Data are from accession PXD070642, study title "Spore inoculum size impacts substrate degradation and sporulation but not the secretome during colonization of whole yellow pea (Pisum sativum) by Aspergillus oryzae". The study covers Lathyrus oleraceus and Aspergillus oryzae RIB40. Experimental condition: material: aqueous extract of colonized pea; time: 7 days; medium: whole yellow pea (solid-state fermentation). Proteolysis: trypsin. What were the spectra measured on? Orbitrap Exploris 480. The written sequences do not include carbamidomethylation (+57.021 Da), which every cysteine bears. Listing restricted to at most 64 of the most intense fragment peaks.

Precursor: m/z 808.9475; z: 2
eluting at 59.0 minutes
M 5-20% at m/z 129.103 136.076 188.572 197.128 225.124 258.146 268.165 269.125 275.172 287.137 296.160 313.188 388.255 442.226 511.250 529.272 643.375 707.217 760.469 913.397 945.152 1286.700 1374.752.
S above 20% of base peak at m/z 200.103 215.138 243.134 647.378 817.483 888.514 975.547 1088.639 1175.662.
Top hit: EIAQSLSAGISTAIQK (0.99)
Mods: none; Formula: C69H121N19O25; Mass error: +1.5 ppm; Cleavages seen: 10 of 15; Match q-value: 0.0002; From protein: Cell wall mannoprotein 1 (AO090011000119, Q2U193); Residues: 151-166; Species: Aspergillus oryzae; Residues whose order the peaks leave open: E1-I2, A3-Q4, S11-A13, Q15-K16
Interpreted peaks:
129.103: y1-H2O
200.103: internal AQ
215.138: a2
225.124: b2-H2O
243.134: b2
258.146: y2-NH3
269.125: internal AQS-H2O
275.172: y2
287.137: internal AQS
296.160: b3-H2O
313.188: internal IAQ
388.255: y3
442.226: b4
511.250: b5-H2O
529.272: b5
647.378: y6
760.469: y7
817.483: y8
888.514: y9
975.547: y10
1088.639: y11
1175.662: y12
1286.700: y13-NH3
1374.752: y14